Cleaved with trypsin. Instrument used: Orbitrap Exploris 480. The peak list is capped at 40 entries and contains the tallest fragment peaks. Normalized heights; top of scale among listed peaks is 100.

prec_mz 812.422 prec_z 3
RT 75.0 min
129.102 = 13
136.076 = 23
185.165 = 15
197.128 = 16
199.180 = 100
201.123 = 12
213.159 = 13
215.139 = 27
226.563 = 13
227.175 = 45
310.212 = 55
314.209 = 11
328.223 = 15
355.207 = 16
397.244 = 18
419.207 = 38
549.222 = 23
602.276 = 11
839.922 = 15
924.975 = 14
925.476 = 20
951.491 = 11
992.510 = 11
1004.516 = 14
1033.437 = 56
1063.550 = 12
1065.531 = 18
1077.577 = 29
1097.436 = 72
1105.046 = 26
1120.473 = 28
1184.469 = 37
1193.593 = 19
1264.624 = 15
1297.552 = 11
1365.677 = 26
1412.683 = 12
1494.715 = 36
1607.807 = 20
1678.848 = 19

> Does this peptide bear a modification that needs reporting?
No, there is none to report.

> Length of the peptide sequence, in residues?
22 residues long.

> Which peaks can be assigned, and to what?
y7 951.49 | y8 +N 1065.53 | y9 +Q 1193.59 | y10 +A 1264.62 | y11 +T 1365.68 | y12 +E 1494.72 | y13 +I 1607.81 | y14 +A 1678.85 | y14^2 839.92 | y16^2 +GL 924.98 | y20^2 1105.05 | b2 +IL 227.18 | b3 +S 314.21 | y1-H2O 129.10 | a2 199.18 | LS internal 201.12 | immonium Y 136.08 | y16^2 iso1 925.48

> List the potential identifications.
- ILSDSAGLAIETAQNYEELRNK (prob. 0.99)

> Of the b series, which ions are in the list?
b2 and b3.